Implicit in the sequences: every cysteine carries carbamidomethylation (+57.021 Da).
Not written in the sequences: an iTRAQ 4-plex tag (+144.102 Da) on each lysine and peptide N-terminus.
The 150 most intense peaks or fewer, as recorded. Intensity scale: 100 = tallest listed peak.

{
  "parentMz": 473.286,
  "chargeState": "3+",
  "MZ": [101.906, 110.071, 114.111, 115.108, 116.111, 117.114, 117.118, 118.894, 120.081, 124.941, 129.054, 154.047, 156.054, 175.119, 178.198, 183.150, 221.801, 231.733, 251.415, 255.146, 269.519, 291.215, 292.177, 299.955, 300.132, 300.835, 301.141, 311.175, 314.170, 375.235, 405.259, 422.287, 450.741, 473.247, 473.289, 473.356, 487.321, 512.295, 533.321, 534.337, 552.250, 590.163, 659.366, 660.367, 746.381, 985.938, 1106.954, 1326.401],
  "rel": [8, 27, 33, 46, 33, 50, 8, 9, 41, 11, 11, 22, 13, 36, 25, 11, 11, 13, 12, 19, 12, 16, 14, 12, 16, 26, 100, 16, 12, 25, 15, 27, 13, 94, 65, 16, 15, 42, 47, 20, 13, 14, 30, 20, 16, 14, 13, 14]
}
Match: FIQLLFHSLR
Assignment confidence: 0.99
Bonds covered: 7 of 9; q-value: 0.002; Protein match: SPATA31 subfamily H member 1 (Spata31h1, A0A1W2P6U8); Residues: 4492-4501; Organism: Mus musculus; Precursor neutral mass: 1416.836 Da
Peak annotations: [(110.071, "immonium H"), (114.111, "reporter ion"), (115.108, "reporter ion"), (116.111, "reporter ion"), (117.114, "reporter ion"), (117.118, "reporter ion"), (120.081, "immonium F"), (175.119, "y1"), (292.177, "b1"), (375.235, "y3"), (405.259, "b2"), (473.289, "precursor³⁺"), (512.295, "y4"), (533.321, "b3"), (659.366, "y5"), (660.367, "y5+i")]

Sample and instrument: Species of origin: Mus musculus. The sample: material: sperm; itraq mix: Cmtm4 knockout and wild type. Digestion was done with trypsin. Data acquired on Q Exactive.